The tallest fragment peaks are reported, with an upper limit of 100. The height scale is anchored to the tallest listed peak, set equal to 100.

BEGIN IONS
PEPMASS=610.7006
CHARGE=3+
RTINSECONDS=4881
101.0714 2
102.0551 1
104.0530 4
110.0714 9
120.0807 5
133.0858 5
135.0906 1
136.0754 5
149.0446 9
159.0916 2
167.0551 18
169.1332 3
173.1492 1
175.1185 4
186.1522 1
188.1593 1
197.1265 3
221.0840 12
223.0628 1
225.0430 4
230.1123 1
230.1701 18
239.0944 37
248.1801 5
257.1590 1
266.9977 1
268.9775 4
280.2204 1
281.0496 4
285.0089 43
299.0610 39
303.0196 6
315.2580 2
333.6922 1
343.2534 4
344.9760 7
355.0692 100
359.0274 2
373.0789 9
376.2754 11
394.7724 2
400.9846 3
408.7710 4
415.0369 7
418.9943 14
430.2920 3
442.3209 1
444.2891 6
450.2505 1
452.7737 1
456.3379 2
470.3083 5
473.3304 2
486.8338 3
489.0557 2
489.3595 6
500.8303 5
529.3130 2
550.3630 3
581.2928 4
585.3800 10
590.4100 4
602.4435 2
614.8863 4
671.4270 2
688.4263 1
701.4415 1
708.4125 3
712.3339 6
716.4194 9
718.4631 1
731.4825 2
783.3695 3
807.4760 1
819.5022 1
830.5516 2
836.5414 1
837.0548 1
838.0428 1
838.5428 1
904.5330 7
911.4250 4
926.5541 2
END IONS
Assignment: [+229.1629]-LLEMPLPVTHPVVR (confidence 0.90)
Molecular formula: C82[13C]4H145N20[15N]O20S; Monoisotopic mass: 1829.0800 Da; Share of listed intensity explained: 16%; Source protein: Alpha-2-macroglobulin (A2M, Q7SIH1); Location: 1146-1159; Protein's organism: Bos taurus
Fragment matches:
- immonium E, 102.0551
- immonium M, 104.0530
- immonium H, 110.0714
- y1, 175.1185
- cleaved tag, 230.1701
- y2-NH3, 257.1590
- a1, 315.2580
- b1, 343.2534
- y8++, 452.7737
- b2, 456.3379
- y4, 470.3083
- b3, 585.3800
- a4, 688.4263
- y6, 708.4125
- b4, 716.4194
- y7, 807.4760
- y8, 904.5330
- b6, 926.5541

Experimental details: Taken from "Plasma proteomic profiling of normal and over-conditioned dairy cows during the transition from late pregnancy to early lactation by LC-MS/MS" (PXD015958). The sample is from Bos taurus. Sample conditions: strain: Holstein; material: blood plasma. Protease for the digest: trypsin. MS used: Q Exactive Plus.